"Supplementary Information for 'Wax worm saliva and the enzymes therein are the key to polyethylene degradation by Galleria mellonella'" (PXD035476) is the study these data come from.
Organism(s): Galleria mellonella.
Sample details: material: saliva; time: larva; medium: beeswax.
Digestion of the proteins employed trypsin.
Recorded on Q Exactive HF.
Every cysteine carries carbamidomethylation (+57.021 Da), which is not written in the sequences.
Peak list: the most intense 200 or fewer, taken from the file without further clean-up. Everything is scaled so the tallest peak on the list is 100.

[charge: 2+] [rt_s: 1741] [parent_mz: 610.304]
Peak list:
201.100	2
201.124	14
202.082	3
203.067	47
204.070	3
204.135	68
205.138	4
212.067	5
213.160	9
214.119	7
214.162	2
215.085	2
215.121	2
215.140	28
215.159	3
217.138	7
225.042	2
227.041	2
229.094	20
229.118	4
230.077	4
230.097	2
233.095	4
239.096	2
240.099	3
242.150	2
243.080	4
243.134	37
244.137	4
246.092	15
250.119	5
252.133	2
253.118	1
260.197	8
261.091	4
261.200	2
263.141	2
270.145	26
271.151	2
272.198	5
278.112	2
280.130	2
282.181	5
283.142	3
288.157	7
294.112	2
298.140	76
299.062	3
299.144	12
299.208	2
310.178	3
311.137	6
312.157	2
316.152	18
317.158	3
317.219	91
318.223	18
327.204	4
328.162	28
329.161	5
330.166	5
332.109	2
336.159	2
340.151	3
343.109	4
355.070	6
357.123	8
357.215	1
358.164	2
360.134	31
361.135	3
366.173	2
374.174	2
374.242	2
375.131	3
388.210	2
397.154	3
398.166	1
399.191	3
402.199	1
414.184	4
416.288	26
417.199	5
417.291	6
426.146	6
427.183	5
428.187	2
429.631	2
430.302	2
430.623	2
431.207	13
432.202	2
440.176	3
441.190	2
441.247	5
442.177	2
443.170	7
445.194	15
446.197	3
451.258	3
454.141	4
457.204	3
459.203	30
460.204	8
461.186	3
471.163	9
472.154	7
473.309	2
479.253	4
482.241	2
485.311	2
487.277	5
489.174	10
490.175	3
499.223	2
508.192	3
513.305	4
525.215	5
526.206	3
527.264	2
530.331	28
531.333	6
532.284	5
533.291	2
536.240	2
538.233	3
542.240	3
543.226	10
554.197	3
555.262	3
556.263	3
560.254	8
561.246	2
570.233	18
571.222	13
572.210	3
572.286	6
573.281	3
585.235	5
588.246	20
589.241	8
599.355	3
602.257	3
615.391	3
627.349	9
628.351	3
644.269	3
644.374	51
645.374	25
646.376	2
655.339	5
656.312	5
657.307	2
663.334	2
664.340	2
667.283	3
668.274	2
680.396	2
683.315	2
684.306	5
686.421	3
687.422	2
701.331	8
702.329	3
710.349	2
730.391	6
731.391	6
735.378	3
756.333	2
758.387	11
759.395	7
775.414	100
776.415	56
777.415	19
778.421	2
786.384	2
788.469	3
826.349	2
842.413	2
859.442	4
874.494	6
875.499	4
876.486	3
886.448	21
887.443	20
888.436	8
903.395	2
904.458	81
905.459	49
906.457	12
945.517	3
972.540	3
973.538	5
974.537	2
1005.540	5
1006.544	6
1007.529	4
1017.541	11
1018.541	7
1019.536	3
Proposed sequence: unidentified